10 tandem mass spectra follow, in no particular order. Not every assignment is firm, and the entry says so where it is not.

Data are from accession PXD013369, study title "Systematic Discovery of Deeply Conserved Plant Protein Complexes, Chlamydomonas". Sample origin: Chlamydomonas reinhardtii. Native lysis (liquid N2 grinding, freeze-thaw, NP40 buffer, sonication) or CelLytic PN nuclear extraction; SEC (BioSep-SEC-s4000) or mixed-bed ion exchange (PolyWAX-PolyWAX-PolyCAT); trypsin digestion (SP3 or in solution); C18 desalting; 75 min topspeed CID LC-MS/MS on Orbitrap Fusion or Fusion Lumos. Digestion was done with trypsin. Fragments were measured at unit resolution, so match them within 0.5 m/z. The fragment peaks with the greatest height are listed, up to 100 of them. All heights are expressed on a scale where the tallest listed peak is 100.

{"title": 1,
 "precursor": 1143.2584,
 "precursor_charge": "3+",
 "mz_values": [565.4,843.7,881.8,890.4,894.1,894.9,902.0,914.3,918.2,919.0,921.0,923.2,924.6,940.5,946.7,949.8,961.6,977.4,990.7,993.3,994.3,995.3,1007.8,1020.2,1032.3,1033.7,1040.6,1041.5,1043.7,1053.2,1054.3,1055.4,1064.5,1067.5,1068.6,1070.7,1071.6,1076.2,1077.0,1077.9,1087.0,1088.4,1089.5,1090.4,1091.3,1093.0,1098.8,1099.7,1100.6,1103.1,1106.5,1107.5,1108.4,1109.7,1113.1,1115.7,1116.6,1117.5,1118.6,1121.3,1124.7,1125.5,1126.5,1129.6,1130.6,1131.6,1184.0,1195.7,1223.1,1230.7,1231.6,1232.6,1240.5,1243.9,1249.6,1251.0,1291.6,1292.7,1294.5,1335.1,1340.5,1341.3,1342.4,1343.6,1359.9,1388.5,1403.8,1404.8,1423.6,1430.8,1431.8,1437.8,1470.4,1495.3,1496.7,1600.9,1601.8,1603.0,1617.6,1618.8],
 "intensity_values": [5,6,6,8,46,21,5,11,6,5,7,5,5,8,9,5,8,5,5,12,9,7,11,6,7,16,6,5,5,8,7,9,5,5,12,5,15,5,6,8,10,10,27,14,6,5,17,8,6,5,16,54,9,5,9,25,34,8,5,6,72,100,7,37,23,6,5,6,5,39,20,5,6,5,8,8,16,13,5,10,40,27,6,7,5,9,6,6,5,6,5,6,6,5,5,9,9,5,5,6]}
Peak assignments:
890.4	y10
961.6	y11 +A
1129.6	y13 +PA
1230.7	y14 +T
1343.6	y15 +I
1430.8	y16 +S
1116.6	y23^2
1335.1	y26^2 +YQF
1437.8	b12
1033.7	b18-18^2
914.3	y20^2 or b15^2
1600.9	y18 or b13
1130.6	y13 M+1
1231.6	y14 M+1
1431.8	y16 M+1
Peptide call: FDVNGKPYQFQLYPEVASITPAAGSTAGGTLVK at M+1
How sure: 85%

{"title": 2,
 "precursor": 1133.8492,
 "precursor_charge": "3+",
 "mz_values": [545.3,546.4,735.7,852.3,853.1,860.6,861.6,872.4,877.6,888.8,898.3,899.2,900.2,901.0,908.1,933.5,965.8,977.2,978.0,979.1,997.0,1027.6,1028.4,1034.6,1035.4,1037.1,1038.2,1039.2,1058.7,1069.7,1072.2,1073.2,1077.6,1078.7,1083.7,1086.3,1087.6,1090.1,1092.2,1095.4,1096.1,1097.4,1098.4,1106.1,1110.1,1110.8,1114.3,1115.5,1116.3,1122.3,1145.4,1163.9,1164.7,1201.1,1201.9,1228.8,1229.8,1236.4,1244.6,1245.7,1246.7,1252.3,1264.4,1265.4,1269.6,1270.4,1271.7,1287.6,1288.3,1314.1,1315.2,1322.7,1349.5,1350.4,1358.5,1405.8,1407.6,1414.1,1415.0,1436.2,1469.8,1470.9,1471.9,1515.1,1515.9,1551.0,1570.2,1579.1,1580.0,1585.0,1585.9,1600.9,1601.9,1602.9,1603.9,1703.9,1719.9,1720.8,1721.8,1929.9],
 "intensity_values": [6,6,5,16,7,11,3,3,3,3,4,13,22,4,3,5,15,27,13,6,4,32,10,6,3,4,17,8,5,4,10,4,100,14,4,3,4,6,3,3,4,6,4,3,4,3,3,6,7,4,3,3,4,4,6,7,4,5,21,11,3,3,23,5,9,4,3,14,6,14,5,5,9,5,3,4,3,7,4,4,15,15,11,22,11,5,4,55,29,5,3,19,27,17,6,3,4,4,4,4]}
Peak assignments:
933.5	y7
1034.6	y8 +T
1244.6	y10 +PL
1037.1	y17^2
1164.7	y20^2 +ALA
1264.4	y22^2 +AE
1314.1	y23^2 +V
1349.5	y24^2 +A
900.2	y24^3
1515.1	y27^2 +SDE
1579.1	y29^2 +GA
872.4	b9
908.1	b18^2
1929.9	b19 +D
965.8	b19^2
1072.2	y18^2 or b11
1035.4	y8 M+1
1245.7	y10 M+1
Peptide call: NQGASDEAVAEALADKEDDPQ(deam)PLTEEELEER
How sure: 70%
Alternative assignments: NQGASDEAVAEALADKEDDPQPLTEEELEER at M+1 (confidence 20%)
Deamidation and a 13C precursor both add about 1 Da.

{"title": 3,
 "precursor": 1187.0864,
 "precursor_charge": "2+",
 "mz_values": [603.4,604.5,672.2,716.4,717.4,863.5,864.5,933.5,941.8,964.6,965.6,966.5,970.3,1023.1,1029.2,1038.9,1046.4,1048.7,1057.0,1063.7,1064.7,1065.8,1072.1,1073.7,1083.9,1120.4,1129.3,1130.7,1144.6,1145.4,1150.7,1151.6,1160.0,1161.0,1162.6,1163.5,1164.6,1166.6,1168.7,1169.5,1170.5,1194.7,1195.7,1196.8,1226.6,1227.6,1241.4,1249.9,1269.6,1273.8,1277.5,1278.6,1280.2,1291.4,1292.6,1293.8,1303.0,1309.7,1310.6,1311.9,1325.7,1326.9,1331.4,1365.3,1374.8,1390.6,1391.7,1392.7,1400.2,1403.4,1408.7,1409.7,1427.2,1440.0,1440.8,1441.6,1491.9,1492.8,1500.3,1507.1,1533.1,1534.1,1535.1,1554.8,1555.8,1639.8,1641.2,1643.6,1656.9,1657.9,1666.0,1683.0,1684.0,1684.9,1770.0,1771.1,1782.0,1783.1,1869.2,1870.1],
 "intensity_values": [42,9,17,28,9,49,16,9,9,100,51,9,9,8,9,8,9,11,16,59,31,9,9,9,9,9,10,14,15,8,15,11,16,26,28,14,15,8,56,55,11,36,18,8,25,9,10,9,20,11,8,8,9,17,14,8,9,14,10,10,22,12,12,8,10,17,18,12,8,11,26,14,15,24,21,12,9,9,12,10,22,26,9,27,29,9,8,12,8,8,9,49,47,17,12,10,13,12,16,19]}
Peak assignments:
603.4	y5
716.4	y6 +L
863.5	y7 +F
964.6	y8 +T
1063.7	y9 +V
1194.7	y10 +M
1325.7	y11 +M
1440.0	y12 +N
1554.8	y13 +D
1683.0	y14 +Q
1782.0	y15 +V
933.5	b8
1309.7	b11 +NMM
1408.7	b12 +V
1656.9	b14 +TF
1770.0	b15 +L
1390.6	b12-18
1391.7	b12-17
604.5	y5 M+1
717.4	y6 M+1
864.5	y7 M+1
965.6	y8 M+1
1064.7	y9 M+1
1195.7	y10 M+1
1310.6	b11 M+1
1326.9	y11 M+1
1392.7	b12-17 M+1
1409.7	b12 M+1
1440.8	y12 M+1
1555.8	y13 M+1
1657.9	b14 M+1
1684.0	y14 M+1
1771.1	b15 M+1
1783.1	y15 M+1
Peptide call: LFNESVQDNMMVTFLSDLLR at M+1
How sure: 98%

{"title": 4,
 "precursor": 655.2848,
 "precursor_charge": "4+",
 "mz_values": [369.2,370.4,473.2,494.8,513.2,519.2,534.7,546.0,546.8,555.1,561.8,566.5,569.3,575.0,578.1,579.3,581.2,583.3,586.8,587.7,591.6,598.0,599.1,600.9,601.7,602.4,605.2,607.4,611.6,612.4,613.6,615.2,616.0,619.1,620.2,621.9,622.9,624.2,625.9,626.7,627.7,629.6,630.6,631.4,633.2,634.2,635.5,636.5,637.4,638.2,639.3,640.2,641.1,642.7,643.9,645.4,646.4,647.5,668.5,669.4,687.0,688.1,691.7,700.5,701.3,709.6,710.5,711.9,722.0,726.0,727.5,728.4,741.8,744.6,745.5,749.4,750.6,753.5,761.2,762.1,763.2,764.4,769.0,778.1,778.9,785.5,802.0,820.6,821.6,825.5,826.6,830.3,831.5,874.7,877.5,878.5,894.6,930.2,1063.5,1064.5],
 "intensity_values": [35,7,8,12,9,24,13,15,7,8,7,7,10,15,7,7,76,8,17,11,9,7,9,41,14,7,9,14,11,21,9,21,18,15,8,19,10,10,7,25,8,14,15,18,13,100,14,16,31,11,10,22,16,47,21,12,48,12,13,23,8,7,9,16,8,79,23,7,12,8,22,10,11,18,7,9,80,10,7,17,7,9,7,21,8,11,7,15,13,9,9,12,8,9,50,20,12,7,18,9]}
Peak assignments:
369.2	y3 +HGR
612.4	y6 +GAD
727.5	y7 +D
709.6	y15^2
778.1	y16^2 +H
581.2	y18^3 +GE
615.2	b7
1063.5	b11
600.9	b12^2 +H
820.6	b17^2
750.6	b24^3
749.4	b15^2 or y23^3
877.5	b9 or b19^2
370.4	y3 M+1
728.4	y7 M+1
1064.5	b11 M+1
Peptide call: RASGAGDFDGEHPAEAAGGHDGADHGR at M+1
How sure: 99%

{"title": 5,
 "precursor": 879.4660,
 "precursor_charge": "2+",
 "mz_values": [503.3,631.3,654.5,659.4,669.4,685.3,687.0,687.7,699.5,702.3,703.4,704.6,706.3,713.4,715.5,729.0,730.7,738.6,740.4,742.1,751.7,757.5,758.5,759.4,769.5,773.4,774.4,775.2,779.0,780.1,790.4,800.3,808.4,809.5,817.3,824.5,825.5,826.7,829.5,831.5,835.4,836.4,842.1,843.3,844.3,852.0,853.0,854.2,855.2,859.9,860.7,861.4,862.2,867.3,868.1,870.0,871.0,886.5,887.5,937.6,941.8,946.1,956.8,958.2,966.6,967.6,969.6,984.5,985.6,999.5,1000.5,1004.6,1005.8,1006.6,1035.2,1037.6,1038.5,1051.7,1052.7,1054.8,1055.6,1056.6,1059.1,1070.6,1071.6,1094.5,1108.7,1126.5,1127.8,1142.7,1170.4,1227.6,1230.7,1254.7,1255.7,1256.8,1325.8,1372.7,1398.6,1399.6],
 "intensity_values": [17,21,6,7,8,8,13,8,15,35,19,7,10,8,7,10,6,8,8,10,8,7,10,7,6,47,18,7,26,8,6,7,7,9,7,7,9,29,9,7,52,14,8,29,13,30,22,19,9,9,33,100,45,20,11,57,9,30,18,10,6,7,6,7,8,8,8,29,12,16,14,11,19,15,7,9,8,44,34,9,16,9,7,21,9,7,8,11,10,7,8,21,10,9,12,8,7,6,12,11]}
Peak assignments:
503.3	y4
631.3	y5 +Q
702.3	y6 +A
773.4	y7 +A
886.5	y8 +L
999.5	y9 +I
1070.6	y10 +A
1255.7	y12 +NA
984.5	b10
1055.6	b11 +A
1126.5	b12 +A
1254.7	b13 +Q
1325.8	b14 +A
685.3	y6-17
669.4	b7-18
740.4	b8-18
966.6	b10-18
967.6	b10-17
1037.6	b11-18
1108.7	b12-18
659.4	a7
870.0	p-18^2
703.4	y6 M+1
774.4	y7 M+1
887.5	y8 M+1
985.6	b10 M+1
1056.6	b11 M+1
1071.6	y10 M+1
1256.8	y12 M+1
Peptide call: TASELNAAILAAQAQER at M+1
How sure: 99%

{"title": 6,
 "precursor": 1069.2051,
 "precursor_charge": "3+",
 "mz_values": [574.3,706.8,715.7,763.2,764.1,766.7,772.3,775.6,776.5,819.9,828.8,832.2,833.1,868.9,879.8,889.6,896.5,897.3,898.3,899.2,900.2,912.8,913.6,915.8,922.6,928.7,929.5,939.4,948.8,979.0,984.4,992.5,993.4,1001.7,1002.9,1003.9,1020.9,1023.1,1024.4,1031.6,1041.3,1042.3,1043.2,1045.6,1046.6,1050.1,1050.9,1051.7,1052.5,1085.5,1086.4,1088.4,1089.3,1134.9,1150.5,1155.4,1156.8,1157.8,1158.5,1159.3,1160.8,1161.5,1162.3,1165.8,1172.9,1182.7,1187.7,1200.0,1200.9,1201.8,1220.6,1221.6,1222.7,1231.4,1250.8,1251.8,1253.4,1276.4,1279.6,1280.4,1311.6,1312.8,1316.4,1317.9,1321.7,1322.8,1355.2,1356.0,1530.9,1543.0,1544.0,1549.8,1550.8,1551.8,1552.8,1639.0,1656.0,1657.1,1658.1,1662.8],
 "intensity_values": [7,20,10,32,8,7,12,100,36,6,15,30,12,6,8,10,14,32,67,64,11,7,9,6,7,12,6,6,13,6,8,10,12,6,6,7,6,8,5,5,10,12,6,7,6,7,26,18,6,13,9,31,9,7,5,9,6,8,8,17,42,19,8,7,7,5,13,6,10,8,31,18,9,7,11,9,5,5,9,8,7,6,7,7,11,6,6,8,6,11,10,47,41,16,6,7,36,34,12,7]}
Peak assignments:
992.5	y9
1220.6	y11 +PM
1321.7	y12 +T
1549.8	y14 +PM
1662.8	y15 +L
832.2	y15^2
1316.4	y24^2
574.3	b5
889.6	b8 +NSN
1200.9	b11 +PTI
715.7	b13^2 +QT
1543.0	b14 +L
772.3	b14^2
1656.0	b15 +L
828.8	b15^2
993.4	b18^2 +PMT
1182.7	b11-18
763.2	b14-18^2
775.6	b7 or y14^2
1201.8	b11 M+1
1221.6	y11 M+1
1322.8	y12 M+1
1544.0	b14 M+1
1550.8	y14 M+1
1657.1	b15 M+1
Peptide call: FISLINSNPTIQTLLPMTPMGELC(cam)DVDGK at M+1
How sure: 65%
Alternative assignments: FISLIN(deam)SNPTIQTLLPMTPMGELC(cam)DVDGK (confidence 20%)
Deamidation and a 13C precursor both add about 1 Da.

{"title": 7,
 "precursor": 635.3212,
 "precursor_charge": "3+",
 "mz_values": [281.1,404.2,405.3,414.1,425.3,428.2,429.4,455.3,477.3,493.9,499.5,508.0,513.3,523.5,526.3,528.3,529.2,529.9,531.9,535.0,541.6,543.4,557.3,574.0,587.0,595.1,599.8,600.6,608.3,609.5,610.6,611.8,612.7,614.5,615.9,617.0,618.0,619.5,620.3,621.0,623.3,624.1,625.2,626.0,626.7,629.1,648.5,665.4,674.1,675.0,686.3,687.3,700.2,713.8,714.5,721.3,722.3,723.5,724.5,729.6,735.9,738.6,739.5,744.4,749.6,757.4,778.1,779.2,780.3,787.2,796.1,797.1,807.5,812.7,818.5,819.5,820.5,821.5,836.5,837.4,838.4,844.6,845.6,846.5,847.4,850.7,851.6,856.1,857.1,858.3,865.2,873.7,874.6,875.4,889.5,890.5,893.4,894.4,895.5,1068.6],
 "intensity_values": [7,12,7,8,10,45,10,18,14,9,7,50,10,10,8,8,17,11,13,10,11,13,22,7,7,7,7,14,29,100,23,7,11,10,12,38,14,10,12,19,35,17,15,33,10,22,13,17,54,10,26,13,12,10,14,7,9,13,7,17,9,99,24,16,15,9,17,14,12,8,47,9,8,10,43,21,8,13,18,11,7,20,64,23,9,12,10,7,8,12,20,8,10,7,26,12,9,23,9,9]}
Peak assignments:
477.3	y5
608.3	y6 +M
721.3	y7 +I
818.5	y8 +P
889.5	y9 +A
523.5	y10^2 +R
574.0	y11^2 +T
609.5	y12^2 +A
674.1	y13^2 +E
738.6	y14^2 +E
796.1	y15^2 +D
845.6	y16^2 +V
428.2	b4
557.3	b5 +E
686.3	b6 +E
757.4	b7 +A
858.3	b8 +T
508.0	b9^2 +R
543.4	b10^2 +A
648.5	b12^2 +PI
749.6	b14^2 +MA
778.1	b15^2 +G
821.5	b16^2 +S
865.2	b17^2 +S
856.1	b17-18^2
429.4	b4 M+1
687.3	b6 M+1
819.5	y8 M+1
890.5	y9 M+1
Peptide call: GRVDEEATRAPIMAGSSR at M+1
How sure: 99%

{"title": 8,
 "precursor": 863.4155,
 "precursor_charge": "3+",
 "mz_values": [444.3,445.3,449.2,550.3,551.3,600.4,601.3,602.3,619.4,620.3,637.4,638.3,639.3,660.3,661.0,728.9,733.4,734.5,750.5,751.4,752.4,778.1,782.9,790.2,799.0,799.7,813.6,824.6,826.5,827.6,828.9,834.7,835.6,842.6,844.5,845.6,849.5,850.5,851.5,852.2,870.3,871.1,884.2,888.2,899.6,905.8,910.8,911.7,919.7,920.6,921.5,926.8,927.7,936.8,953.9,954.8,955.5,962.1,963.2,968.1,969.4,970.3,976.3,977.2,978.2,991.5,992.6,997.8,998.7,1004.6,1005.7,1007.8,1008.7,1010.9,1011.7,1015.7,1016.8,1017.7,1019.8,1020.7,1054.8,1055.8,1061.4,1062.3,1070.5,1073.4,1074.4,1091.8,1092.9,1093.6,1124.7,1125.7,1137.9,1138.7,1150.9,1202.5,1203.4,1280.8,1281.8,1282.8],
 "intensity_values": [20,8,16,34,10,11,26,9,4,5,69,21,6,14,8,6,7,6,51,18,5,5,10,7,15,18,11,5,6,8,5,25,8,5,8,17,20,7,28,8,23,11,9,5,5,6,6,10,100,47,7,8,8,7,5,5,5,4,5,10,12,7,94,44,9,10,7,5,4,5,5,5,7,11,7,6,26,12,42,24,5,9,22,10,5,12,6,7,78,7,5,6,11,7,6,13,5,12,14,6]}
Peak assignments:
449.2	y3 +C(cam)NR
550.3	y4 +T
637.4	y5 +S
750.5	y6 +L
849.5	y7 +V
920.6	y8 +A
991.5	y9 +A
799.0	y14^2
845.6	b7
799.7	b13^2
919.7	b16^2 +AAV
976.3	b17^2 +L
1019.8	b18^2 +S
620.3	y5-17
733.4	y6-17
551.3	y4 M+1
638.3	y5 M+1
751.4	y6 M+1
850.5	y7 M+1
921.5	y8 M+1
Peptide call: AIEELC(cam)Q(deam)FPHIEEAAVLSTC(cam)NR
How sure: 45%
Alternative assignments: AIEELC(cam)QFPHIEEAAVLSTC(cam)NR at M+1 (confidence 45%)
Deamidation and a 13C precursor both add about 1 Da.

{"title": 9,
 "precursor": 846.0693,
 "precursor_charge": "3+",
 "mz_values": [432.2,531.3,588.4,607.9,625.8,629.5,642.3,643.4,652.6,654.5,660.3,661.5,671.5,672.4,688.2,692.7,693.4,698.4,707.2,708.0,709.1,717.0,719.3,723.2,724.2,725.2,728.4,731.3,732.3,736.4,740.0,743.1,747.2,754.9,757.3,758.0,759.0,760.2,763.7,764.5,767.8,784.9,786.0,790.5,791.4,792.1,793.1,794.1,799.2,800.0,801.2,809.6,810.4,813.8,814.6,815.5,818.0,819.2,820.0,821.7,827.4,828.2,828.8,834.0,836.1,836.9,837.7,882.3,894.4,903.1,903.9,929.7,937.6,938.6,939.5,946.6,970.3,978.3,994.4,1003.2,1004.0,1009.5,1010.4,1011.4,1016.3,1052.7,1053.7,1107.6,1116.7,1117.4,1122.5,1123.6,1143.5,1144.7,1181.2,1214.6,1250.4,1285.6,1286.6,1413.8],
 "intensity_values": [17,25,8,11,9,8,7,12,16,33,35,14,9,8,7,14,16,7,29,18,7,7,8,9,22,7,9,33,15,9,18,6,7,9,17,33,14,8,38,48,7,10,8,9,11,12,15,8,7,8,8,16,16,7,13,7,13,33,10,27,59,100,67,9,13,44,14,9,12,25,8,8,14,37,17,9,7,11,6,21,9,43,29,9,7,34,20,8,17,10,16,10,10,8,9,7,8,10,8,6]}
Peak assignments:
432.2	y3 +QER
531.3	y4 +V
660.3	y5 +E
731.3	y6 +A
894.4	y7 +Y
1009.5	y8 +D
1122.5	y9 +I
1250.4	y10 +Q
625.8	y10^2
1143.5	b11
1214.6	b12 +A
607.9	b12^2
1285.6	b13 +A
1413.8	b14 +Q
707.2	b14^2
763.7	b15^2 +I
821.7	b16^2 +D
903.1	b17^2 +Y
938.6	b18^2 +A
1003.2	b19^2 +E
1052.7	b20^2 +V
1116.7	b21^2 +Q
1181.2	b22^2 +E
642.3	y5-18
698.4	b14-18^2
643.4	b13^2 or y5-17
732.3	y6 M+1
1123.6	y9 M+1
1144.7	b11 M+1
1286.6	b13 M+1
Peptide call: AEAEDLADKAEAAQIDYAEVQER at M+1
How sure: 99%

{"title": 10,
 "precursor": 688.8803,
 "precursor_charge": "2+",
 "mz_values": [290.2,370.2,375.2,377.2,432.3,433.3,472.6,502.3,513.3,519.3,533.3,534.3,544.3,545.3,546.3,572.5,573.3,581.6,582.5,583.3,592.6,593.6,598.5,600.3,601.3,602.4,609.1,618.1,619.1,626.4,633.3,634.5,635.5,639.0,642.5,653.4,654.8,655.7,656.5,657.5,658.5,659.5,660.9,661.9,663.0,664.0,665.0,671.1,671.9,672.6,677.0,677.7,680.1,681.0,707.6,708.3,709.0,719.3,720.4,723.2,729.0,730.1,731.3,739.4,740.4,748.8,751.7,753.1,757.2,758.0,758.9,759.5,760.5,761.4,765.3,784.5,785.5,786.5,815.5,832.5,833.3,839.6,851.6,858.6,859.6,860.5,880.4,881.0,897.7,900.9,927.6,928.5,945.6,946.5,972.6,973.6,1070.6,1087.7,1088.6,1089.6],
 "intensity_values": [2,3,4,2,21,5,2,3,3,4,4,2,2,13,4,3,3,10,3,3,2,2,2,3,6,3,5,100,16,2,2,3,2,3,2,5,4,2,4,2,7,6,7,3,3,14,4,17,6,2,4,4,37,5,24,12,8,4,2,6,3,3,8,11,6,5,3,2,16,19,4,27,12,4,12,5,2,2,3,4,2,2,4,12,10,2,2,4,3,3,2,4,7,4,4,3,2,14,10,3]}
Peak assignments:
375.2	y3 +TVR
432.3	y4 +G
545.3	y5 +L
658.5	y6 +L
759.5	y7 +T
858.6	y8 +V
972.6	y9 +N
1087.7	y10 +N(deam)
618.1	y11^2 +F
290.2	b3 +AAF
519.3	b5 +N(deam)N
719.3	b7 +VT
832.5	b8 +L
945.6	b9 +L
502.3	b5-17
600.3	b6-18
601.3	b6-17
815.5	b8-17
927.6	b9-18
928.5	b9-17
377.2	a4
680.1	p-18^2
433.3	y4 M+1
546.3	y5 M+1
602.4	b6-17 M+1
720.4	b7 M+1
760.5	y7 M+1
833.3	b8 M+1
946.5	b9 M+1
973.6	y9 M+1
1088.6	y10 M+1
Peptide call: AAFN(deam)NVTLLGTVR
How sure: 80%
Alternative assignments: AAFNN(deam)VTLLGTVR (confidence 20%)
Localization is not certain.